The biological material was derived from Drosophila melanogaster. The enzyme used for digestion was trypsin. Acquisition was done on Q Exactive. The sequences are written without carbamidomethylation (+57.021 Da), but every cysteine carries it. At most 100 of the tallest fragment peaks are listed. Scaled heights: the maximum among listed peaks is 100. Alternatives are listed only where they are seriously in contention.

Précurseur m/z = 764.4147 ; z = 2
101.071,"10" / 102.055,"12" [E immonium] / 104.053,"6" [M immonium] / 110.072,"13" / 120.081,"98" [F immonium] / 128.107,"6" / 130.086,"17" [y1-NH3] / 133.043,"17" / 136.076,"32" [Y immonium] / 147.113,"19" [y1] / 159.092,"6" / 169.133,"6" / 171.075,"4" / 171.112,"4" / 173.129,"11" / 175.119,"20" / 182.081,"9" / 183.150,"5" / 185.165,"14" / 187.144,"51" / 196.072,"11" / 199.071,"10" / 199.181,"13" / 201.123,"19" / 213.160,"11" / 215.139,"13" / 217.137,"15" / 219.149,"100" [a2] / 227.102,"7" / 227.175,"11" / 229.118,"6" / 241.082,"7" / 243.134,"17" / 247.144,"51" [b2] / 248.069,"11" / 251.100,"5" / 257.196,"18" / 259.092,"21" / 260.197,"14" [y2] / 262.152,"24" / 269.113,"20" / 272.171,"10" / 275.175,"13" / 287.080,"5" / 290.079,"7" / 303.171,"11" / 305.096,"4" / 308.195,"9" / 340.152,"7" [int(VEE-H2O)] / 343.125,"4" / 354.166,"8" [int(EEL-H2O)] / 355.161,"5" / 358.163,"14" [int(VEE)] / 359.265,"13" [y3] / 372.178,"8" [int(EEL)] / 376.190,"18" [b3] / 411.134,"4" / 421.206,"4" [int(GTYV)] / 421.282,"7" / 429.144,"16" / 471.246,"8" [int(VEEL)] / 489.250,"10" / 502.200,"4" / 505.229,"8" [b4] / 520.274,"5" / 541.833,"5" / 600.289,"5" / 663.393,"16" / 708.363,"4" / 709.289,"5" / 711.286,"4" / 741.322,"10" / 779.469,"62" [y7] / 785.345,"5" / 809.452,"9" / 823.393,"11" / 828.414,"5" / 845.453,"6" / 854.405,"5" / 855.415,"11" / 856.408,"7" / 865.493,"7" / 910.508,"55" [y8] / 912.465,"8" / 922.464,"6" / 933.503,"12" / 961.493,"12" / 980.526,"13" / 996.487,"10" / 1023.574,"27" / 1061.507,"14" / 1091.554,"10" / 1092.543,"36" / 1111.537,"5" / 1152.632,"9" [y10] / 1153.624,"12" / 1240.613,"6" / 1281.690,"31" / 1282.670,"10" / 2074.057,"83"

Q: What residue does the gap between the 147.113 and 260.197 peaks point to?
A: Between the peaks lies a gap of 113.084, matching leucine or isoleucine (L/I), for which the residue mass is 113.084.

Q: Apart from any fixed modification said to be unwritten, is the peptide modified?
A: No, none.

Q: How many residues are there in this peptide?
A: The peptide is 13 residues long.

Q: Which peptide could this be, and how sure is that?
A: FVEELMGTYVVLK
Confidence in the match: 0.90

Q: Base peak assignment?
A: m/z 219.149 is identified as a2, representing the first 2 residues (FV), charge 1+, minus CO.